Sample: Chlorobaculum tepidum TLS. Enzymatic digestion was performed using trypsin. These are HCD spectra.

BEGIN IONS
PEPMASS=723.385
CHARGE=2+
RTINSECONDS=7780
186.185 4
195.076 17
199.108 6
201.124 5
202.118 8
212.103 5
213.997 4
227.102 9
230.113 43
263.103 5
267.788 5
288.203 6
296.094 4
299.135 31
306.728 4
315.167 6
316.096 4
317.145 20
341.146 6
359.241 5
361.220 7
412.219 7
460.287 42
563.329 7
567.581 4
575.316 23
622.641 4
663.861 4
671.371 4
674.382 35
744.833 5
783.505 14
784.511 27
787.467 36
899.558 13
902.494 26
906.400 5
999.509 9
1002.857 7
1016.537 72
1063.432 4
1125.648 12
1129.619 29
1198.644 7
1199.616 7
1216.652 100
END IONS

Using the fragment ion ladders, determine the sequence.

At charge 2+, a precursor m/z of 723.385 gives a neutral mass of 1444.755 Da.

Take water plus a proton (19.018) as the start and read the y series from the C-terminus:
y2 288.203: +269.185 = a gap, perhaps L/I + R
y3 359.241: +71.038 = A
y4 460.287: +101.046 = T
y5 575.316: +115.029 = D
y6 674.382: +99.066 = V
y7 787.467: +113.085 = L/I
y8 902.494: +115.027 = D
y9 1016.537: +114.043 = N
y10 1129.619: +113.082 = L/I
y11 1216.652: +87.033 = S
Delta mass, final y ion to intact peptide (MH+): 229.11 = a gap, perhaps Q + T

Here is the b series, read from the N-terminus and starting from a proton (1.007):
b2 230.113: +229.106 = a gap, perhaps Q + T
b3 317.145: +87.032 = S

Partial sequence: <gap 229.106>SLNDLVDTA<gap 269.185>. I and L are not distinguished.

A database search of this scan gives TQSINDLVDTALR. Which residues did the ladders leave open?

229.106: TQ, 229.106 by calculation
269.185: LR, 269.185 by calculation
Its calculated mass is 1444.752 Da, and the precursor gives 1444.755.

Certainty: very strong
Fragment annotation:
m/z 1216.652: y11+
m/z 1016.537: y9+
m/z 230.113: b2+
m/z 460.287: y4+
m/z 787.467: y7+
m/z 674.382: y6+
m/z 299.135: b3-H2O+
m/z 1129.619: y10+
m/z 902.494: y8+
m/z 575.316: y5+
m/z 317.145: b3+
m/z 999.509: y9-NH3+
m/z 202.118: a2+
m/z 1198.644: y11-H2O+
m/z 412.219: b4-H2O+
m/z 1199.616: y11-NH3+
m/z 315.167: int SIN
m/z 288.203: y2+
m/z 201.124: int SI
m/z 359.241: y3+
m/z 212.103: b2-H2O+